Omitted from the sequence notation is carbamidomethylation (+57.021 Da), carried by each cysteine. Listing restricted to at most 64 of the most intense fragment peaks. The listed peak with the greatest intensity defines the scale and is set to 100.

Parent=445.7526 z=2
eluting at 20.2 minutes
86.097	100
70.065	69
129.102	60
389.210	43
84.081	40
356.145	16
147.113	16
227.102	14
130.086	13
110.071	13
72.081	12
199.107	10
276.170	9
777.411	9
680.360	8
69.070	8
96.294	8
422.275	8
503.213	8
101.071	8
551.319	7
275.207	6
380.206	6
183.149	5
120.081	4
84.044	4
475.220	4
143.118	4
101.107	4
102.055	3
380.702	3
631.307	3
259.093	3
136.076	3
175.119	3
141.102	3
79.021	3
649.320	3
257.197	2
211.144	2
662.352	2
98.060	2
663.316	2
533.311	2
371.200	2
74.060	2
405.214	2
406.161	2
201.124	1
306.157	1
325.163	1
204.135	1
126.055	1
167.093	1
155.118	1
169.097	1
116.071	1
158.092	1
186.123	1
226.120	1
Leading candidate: IPEEFKK
Confidence in the match: high
Could also be: n/a
Modified residues: none; Chemical formula: C42H67N9O12; Theoretical neutral mass: 889.4909 Da; Mass error: -0.3 ppm; Cleavages seen: 6 of 6; Taxon: Escherichia coli; Order taken from the database: none
Assignments: imm P (70.065), imm E-18 (84.044), imm K-17 (84.081), imm L/I (86.097), imm K (101.107), imm E (102.055), imm F (120.081), y1-18 (129.102), y1-17 (130.086), y1 (147.113), a2 (183.149), internal-PE-28 (199.107), b2 (211.144), internal-PE (227.102), y2-18 (257.197), internal-EE (259.093), y2 (275.207), internal-FK (276.170), internal-PEE (356.145), y6-18(2+) (380.206), y6(2+) (389.210), internal-EFK (405.214), internal-EEF (406.161), y3 (422.275), internal-PEEF (503.213), y4-18 (533.311), y4 (551.319), internal-PEEFK (631.307), y5-18 (662.352), y5 (680.360), y6 (777.411)

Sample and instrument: The sample material stems from Escherichia coli. Protease for the digest: trypsin. Fragmentation was carried out by HCD, with Q Exactive as the instrument.